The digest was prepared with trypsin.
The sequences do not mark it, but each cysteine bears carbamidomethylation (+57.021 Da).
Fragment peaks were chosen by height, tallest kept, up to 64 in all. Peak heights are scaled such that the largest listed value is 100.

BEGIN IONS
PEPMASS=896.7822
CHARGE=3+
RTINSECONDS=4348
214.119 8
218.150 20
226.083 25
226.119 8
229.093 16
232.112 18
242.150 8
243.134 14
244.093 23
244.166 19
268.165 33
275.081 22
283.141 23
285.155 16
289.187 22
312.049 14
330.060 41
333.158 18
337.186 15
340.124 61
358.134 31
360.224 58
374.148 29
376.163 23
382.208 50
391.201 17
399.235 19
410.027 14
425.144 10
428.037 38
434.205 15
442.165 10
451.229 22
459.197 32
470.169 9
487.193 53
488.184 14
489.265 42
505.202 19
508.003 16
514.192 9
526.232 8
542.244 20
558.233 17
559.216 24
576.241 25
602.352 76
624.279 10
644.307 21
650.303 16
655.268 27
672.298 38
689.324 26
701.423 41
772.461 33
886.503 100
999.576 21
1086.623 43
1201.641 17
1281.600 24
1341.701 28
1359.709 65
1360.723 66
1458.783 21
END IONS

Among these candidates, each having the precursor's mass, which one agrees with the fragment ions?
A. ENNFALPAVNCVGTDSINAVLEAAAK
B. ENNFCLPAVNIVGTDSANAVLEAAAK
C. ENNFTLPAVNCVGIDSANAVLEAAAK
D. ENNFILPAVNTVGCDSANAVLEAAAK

Best fit: A
b and y ions matched in the spectrum: 18 for A, 11 for B, 11 for C and 11 for D.

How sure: 0.99
Annotation:
  214.12 int(VN)
  218.15 y2
  226.08 b2-H2O
  229.09 int(NN)
  243.13 int(LE)
  244.09 b2
  268.17 int(PAV)
  275.08 int(NC)
  285.16 int(AVN)
  289.19 y3
  333.16 int(NFA)
  340.12 b3-H2O
  358.13 b3
  360.22 y4
  374.15 int(VNC)
  376.16 int(NNF)
  382.21 int(PAVN)
  487.19 b4-H2O
  488.18 b4-NH3
  489.27 y5
  505.20 b4
  558.23 b5-H2O
  559.22 b5-NH3
  576.24 b5
  602.35 y6
  672.30 b6-NH3
  689.32 b6
  701.42 y7
  772.46 y8
  886.50 y9
  999.58 y10
  1086.62 y11
  1201.64 y12
  1341.70 y14-H2O
  1359.71 y14
  1360.72 y14 iso1
  1458.78 y15